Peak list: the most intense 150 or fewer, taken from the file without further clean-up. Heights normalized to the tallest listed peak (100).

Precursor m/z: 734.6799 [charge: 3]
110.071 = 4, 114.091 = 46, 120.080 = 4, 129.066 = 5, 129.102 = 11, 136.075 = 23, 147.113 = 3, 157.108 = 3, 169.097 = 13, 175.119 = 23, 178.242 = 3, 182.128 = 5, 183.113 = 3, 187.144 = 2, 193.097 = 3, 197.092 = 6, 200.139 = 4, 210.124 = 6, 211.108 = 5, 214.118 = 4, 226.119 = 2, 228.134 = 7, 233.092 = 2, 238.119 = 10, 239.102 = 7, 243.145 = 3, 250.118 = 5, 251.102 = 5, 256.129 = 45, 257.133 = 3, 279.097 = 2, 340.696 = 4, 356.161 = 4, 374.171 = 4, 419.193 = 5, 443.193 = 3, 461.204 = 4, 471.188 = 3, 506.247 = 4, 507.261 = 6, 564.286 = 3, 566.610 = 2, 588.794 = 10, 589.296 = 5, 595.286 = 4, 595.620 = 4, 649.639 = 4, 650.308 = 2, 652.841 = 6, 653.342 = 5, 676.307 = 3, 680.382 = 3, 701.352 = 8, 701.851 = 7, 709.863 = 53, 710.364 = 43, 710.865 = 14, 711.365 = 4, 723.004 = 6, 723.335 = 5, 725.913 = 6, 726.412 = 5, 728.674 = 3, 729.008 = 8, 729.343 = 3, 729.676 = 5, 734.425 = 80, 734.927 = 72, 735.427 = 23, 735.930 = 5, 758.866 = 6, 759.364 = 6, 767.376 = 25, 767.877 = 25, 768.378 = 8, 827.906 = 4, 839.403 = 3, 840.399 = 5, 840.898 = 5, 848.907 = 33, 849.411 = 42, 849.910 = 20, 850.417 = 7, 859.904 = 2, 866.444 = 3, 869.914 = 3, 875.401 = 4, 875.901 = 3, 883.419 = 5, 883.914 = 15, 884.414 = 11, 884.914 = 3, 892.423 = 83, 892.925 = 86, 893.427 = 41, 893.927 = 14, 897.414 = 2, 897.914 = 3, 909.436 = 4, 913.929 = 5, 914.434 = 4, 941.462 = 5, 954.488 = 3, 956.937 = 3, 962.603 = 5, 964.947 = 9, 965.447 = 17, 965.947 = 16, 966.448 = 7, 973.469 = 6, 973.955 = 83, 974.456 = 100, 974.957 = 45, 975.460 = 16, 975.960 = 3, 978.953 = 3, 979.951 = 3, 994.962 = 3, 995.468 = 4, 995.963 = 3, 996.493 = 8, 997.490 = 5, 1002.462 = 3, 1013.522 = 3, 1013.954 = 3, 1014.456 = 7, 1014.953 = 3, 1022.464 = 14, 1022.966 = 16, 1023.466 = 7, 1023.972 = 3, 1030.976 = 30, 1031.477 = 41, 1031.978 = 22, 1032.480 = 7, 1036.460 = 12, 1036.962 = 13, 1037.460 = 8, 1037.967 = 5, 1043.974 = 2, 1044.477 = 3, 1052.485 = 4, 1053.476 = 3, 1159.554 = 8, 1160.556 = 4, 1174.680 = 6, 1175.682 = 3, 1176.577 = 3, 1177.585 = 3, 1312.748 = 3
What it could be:
- (ac)-VNYSYDNKYFGEVSYRR: 75%
What each peak is: 974.456 y15++ 13C | 892.925 y14++ 13C | 892.423 y14++ | 973.955 y15++ | 709.863 y11++ | 114.091 a1 | 256.129 b2 | 974.957 y15++ 13C2 | 710.364 y11++ 13C | 849.411 y13++ 13C | 893.427 y14++ 13C2 | 1031.477 y16++ 13C | 848.907 y13++ | 1030.976 y16++ | 767.877 y12++ 13C | 767.376 y12++ | 136.075 Imm-Y | 175.119 y1 | 1031.978 y16++ 13C2 | 849.910 y13++ 13C2 | 965.447 y15-NH3++ | 965.947 y15-NH3++ 13C | 975.460 y15++ 13C3 | 1022.966 y16-NH3++ 13C | 883.914 y14-NH3++ | 1022.464 y16-NH3++ | 893.927 y14++ 13C3 | 710.865 y11++ 13C2 | 884.414 y14-NH3++ 13C | 588.794 y9++ | 238.119 b2-H2O | 964.947 y15-H2O++ | 1159.554 y9-NH3 | 996.493 y8-NH3 | 768.378 y12++ 13C2 | 729.008 parent-NH3+++ | 701.352 y11-NH3++ | 1023.466 y16-NH3++ 13C2 | 1032.480 y16++ 13C3 | 228.134 a2 | 966.448 y15-NH3++ 13C2 | 850.417 y13++ 13C3 | 239.102 b2-NH3 | 701.851 y11-NH3++ 13C | 1014.456 b16++ | 759.364 y12-NH3++ 13C | 507.261 y8++ | 652.841 y10++ | 758.866 y12-NH3++ | 840.399 y13-NH3++ | 589.296 y9++ 13C | 251.102 internal-YS | 729.676 parent-NH3+++ 13C2 | 883.419 y14-H2O++ | 840.898 y13-NH3++ 13C | 653.342 y10++ 13C | 997.490 y8-NH3 13C | 419.193 b3 | 711.365 y11++ 13C3 | 595.286 y14+++ | 340.696 y5++ | 1160.556 y9-NH3 13C | 120.080 Imm-F | 595.620 y14+++ 13C | 649.639 y15+++ | 1013.522 y8 | 866.444 y7 | 157.108 y1-H2O | 884.914 y14-NH3++ 13C2 | 257.133 b2 13C | 1176.577 y9 | 680.382 y5 | 729.343 parent-NH3+++ 13C | 728.674 parent-H2O+++ | 1014.953 b16++ 13C | 564.286 y4-NH3 | 1023.972 y16-NH3++ 13C3 | 1177.585 y9 13C | 243.145 internal-NK | 233.092 internal-YS-H2O | 279.097 internal-YD

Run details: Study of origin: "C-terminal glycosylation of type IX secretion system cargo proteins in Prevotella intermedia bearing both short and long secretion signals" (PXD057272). Organism: Prevotella intermedia ATCC 25611 = DSM 20706. Experimental condition: strain: ATCC 25611; medium: brain-heart infusion and tryptic soy broth with hemin, vitamin K and cysteine; time: 24 h growth. The proteins had been digested by trypsin. Data were collected on Orbitrap Fusion Lumos.